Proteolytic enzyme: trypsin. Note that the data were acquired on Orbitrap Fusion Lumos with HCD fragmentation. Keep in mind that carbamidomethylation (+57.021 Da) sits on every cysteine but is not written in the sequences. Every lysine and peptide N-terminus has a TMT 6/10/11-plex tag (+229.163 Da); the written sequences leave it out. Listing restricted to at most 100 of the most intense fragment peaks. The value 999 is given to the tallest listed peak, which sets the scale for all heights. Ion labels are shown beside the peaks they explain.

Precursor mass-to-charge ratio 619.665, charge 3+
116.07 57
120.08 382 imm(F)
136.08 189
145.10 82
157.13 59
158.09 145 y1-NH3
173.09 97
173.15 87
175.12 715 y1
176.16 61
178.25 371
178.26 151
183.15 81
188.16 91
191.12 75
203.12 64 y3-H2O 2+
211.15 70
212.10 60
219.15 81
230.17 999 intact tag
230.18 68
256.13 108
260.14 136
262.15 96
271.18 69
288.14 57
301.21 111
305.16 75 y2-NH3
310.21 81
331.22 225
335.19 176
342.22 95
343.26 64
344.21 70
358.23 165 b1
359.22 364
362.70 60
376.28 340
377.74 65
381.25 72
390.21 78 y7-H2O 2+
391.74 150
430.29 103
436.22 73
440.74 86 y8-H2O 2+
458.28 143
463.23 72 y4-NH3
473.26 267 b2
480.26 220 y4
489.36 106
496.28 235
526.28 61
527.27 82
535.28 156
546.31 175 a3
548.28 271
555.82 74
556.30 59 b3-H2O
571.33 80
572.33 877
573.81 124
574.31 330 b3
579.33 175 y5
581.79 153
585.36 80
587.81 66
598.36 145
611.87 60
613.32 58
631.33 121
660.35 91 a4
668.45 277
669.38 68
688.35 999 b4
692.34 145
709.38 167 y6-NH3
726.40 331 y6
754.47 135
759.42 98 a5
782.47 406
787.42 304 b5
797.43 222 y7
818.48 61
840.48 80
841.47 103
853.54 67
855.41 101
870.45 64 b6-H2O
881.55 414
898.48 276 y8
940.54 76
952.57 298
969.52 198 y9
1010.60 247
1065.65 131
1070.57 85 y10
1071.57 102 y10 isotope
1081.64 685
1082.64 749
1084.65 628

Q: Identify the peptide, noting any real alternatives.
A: QDTNVTATAFVGTFR
Confidence: 0.99